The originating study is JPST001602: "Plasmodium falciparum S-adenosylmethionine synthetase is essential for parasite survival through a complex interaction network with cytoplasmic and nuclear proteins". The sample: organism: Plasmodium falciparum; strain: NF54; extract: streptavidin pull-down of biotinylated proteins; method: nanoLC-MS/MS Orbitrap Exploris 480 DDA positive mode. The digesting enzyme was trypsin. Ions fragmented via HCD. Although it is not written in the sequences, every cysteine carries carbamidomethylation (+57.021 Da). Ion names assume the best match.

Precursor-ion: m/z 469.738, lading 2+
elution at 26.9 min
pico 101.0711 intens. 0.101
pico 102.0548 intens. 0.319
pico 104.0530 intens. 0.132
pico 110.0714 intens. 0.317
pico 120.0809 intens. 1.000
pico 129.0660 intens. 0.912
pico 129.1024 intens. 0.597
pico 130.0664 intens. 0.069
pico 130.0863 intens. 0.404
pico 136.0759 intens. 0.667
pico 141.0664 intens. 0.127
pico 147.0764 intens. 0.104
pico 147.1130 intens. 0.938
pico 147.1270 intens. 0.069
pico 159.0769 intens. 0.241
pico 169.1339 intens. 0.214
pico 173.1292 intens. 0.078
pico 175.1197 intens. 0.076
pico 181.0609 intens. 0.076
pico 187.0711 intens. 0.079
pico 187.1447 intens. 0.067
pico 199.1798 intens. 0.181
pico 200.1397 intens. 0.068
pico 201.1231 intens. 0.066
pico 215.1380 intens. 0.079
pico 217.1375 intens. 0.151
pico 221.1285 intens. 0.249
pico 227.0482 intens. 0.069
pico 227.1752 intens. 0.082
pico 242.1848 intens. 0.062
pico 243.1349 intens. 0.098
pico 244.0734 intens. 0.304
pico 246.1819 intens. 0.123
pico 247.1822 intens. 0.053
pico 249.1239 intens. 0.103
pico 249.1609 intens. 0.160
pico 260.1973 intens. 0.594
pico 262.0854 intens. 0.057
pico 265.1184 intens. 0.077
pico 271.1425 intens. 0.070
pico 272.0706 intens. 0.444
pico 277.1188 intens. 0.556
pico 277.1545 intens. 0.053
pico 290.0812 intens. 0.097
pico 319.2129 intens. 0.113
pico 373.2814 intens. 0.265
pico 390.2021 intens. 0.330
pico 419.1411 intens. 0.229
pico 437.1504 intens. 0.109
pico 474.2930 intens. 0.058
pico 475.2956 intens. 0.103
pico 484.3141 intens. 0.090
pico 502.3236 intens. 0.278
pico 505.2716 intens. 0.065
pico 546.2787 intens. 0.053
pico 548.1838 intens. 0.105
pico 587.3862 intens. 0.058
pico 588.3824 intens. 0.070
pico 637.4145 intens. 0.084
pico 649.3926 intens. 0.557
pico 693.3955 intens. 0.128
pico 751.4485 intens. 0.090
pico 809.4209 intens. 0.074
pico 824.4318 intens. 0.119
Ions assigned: a1 (102.0548), imm. F (120.0809), y1-H2O (129.1024), y1-NH3 (130.0863), y1 (147.1130), internal-II-CO (199.1798), internal-EI-CO (215.1380), internal-II (227.1752), y2-H2O (242.1848), internal-EI (243.1349), internal-FE-CO (249.1239), y2 (260.1973), a2 (262.0854), b2-H2O (272.0706), internal-FE (277.1188), b2 (290.0812), y3 (373.2814), internal-FEI (390.2021), b3-H2O (419.1411), b3 (437.1504), y4-H2O (484.3141), y4 (502.3236), b4-H2O (548.1838), y5 (649.3926), y6 (809.4209)
Ranked matches: {"ECFEIIK": 0.99}
Modified residues: only the fixed ones | Molecular formula: C42H67N9O13S | Monoisotopic mass: 937.4579 Da | Share of listed intensity explained: 57% | Bonds covered: 6 of 6 | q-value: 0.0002 | Neutral mass: 937.461 Da | Residues the ladder does not order: none